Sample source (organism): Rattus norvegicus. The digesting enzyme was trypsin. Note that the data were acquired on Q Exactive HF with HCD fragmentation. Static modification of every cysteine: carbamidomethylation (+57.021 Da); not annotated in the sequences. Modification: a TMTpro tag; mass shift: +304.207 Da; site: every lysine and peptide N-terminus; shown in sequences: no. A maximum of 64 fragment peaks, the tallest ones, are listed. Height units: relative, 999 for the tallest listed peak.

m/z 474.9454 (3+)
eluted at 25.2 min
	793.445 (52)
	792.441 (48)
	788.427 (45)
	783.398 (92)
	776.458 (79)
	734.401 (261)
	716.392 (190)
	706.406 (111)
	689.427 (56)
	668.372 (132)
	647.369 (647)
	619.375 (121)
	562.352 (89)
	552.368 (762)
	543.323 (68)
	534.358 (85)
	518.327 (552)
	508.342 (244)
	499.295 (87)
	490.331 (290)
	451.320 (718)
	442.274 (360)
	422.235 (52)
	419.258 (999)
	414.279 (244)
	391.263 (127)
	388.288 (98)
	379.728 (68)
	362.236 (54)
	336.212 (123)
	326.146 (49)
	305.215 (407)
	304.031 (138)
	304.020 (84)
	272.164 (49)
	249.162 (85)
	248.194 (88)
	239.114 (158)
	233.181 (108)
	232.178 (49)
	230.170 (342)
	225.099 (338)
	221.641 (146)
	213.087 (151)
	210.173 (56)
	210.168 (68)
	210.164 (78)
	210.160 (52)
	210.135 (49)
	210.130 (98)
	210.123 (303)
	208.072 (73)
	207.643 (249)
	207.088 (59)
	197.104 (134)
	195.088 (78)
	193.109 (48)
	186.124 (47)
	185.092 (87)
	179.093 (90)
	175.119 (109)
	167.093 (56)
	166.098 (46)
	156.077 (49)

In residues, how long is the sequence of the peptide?
A total of 7 residues.

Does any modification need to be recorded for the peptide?
None to report.

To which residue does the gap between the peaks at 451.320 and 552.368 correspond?
Gap of 101.048 observed, consistent with residue mass 101.048 for threonine (T).

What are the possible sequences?
1. NVESHTK, probability 99%

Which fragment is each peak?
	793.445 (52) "?"
	792.441 (48) "?"
	788.427 (45) "?"
	783.398 (92) "?"
	776.458 (79) "y4"
	734.401 (261) "b4"
	716.392 (190) "b4-H2O"
	706.406 (111) "a4"
	689.427 (56) "y3"
	668.372 (132) "?"
	647.369 (647) "b3"
	619.375 (121) "a3"
	562.352 (89) "?"
	552.368 (762) "y2"
	543.323 (68) "?"
	534.358 (85) "y2-H2O"
	518.327 (552) "b2"
	508.342 (244) "?"
	499.295 (87) "?"
	490.331 (290) "a2"
	451.320 (718) "y1"
	442.274 (360) "?"
	422.235 (52) "?"
	419.258 (999) "b1"
	414.279 (244) "?"
	391.263 (127) "a1"
	388.288 (98) "?"
	379.728 (68) "y4-H2O++"
	362.236 (54) "?"
	336.212 (123) "y3-H2O++"
	326.146 (49) "internal-SHT"
	305.215 (407) "tag ion"
	304.031 (138) "?"
	304.020 (84) "?"
	272.164 (49) "?"
	249.162 (85) "?"
	248.194 (88) "?"
	239.114 (158) "internal-HT"
	233.181 (108) "?"
	232.178 (49) "?"
	230.170 (342) "?"
	225.099 (338) "internal-SH"
	221.641 (146) "?"
	213.087 (151) "?"
	210.173 (56) "?"
	210.168 (68) "?"
	210.164 (78) "?"
	210.160 (52) "?"
	210.135 (49) "?"
	210.130 (98) "?"
	210.123 (303) "?"
	208.072 (73) "?"
	207.643 (249) "?"
	207.088 (59) "internal-SH-H2O"
	197.104 (134) "internal-SH-CO"
	195.088 (78) "?"
	193.109 (48) "?"
	186.124 (47) "?"
	185.092 (87) "?"
	179.093 (90) "?"
	175.119 (109) "?"
	167.093 (56) "?"
	166.098 (46) "?"
	156.077 (49) "?"

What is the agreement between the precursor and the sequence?
The error is +1.4 ppm relative to the theoretical m/z of 474.9447.

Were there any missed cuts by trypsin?
It has none.